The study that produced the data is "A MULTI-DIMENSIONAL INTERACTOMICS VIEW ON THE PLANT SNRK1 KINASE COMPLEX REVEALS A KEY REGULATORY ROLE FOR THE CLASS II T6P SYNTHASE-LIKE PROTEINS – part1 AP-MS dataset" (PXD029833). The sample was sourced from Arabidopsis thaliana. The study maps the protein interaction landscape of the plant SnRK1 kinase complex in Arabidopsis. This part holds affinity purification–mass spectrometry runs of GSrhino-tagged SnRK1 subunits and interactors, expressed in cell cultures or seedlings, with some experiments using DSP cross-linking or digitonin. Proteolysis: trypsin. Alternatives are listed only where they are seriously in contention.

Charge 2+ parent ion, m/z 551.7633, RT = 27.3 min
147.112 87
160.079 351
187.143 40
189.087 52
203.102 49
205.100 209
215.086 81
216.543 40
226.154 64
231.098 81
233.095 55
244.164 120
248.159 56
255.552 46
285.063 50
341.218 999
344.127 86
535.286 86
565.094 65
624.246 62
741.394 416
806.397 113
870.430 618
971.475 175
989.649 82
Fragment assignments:
147.112  y1 +K
244.164  y2 +P
341.218  y3 +P
741.394  y7
870.430  y8 +E
971.475  y9 +T
233.095  b2 +MT
226.154  y2-H2O
215.086  b2-H2O
344.127  b3-H2O
205.100  a2
203.102  TE-CO internal
231.098  TE internal
Interpretation: MTESGQQPPK
Confidence: confident
Other possibilities: n/a
Mods: none
Calculated mass: 1101.5125 Da
Precursor error: -0.4 ppm
Bonds covered: 6 of 9
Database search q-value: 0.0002
Precursor neutral mass: 1101.512 Da
Order taken from the database: S4-Q7